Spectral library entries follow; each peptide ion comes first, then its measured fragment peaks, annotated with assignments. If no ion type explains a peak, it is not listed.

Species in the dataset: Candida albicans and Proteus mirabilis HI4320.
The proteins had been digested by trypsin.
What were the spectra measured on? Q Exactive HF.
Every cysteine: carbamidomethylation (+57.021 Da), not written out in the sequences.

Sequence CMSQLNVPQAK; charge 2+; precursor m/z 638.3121
129.1025/25.4 y1-H2O
130.0866/14.9 y1-NH3
133.0432/19.2 a1
147.1130/19.6 y1
218.1497/17.9 y2
264.0844/31.4 a2
292.0793/20.1 b2
297.1572/25.1 PQA internal
329.1815/9.8 y3-NH3
346.2092/6.2 y3
361.1003/10.4 b3-H2O
379.1115/15.1 b3
443.2628/100.0 y4
656.3745/6.6 y6
769.4559/9.5 y7
How sure: 99%

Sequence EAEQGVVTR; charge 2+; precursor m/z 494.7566
129.1024/42.7 GV-CO internal
157.0969/4.5 GV internal
158.0926/10.7 y1-NH3
173.0923/46.8 a2
175.1189/62.3 y1
183.0763/35.7 b2-H2O
186.0877/4.6 QG internal
201.0867/21.4 b2
201.1232/7.9 VT internal
240.0976/24.6 EQ-H2O internal
258.1100/6.8 EQ internal
259.1400/26.2 y2-NH3
276.1664/36.0 y2
285.1571/5.2 QGV internal
312.1168/14.6 b3-H2O
329.1440/4.3 AEQ internal
358.2104/9.1 y3-NH3
375.2351/67.6 y3
474.3013/18.5 y4
497.2017/6.6 b5-H2O
531.3251/100.0 y5
641.3687/4.3 y6-H2O
642.3571/26.9 y6-NH3
659.3832/38.2 y6
771.4028/5.6 y7-NH3
788.4252/21.9 y7
859.4559/4.1 y8
How sure: 99%

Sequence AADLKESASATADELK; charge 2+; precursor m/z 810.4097
129.1021/89.8 y1-H2O
130.0861/17.1 y1-NH3
143.0811/24.6 b2
147.1125/27.5 y1
242.1855/11.3 y2-H2O
258.1081/100.0 b3
260.1971/18.9 y2
288.1195/6.1 ESA internal
343.1971/18.5 a4
371.1870/6.0 b4
371.2298/10.0 y3-H2O
437.2180/7.0 b9^2+
486.2523/5.0 y4-H2O
504.2638/10.2 y4
575.3010/9.7 y5
610.3170/6.6 b6-H2O
628.3280/10.0 b6
676.3463/10.4 y6
747.3871/10.1 y7
786.4039/4.8 b8
834.4197/10.3 y8
905.4511/10.3 y9
992.4922/19.6 y10
1103.5079/8.1 y11-H2O
1121.5240/20.4 y11
1249.6095/6.1 y12
How sure: 99%

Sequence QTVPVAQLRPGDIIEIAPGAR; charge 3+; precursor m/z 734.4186
175.1191/53.7 y1
202.1184/16.1 a2
212.1028/100.0 b2-H2O
213.0869/17.4 b2-NH3
226.1184/19.2 APG internal
230.1136/53.9 b2
268.1653/23.8 PVA internal
311.1704/45.8 b3-H2O
329.1840/15.4 b3
383.2021/43.3 y4-NH3
396.2238/14.9 PVAQ internal
400.2299/48.6 y4
471.2684/28.0 y5
584.3502/31.0 y6
665.4111/11.1 PVAQLR internal
713.3878/23.8 y7
826.4662/11.9 y8
838.9693/13.4 y16^2+
937.0342/44.5 y18^2+
937.5437/58.4 y18^2+ iso1
939.5621/38.5 y9
1208.6614/39.6 y12
How sure: 99%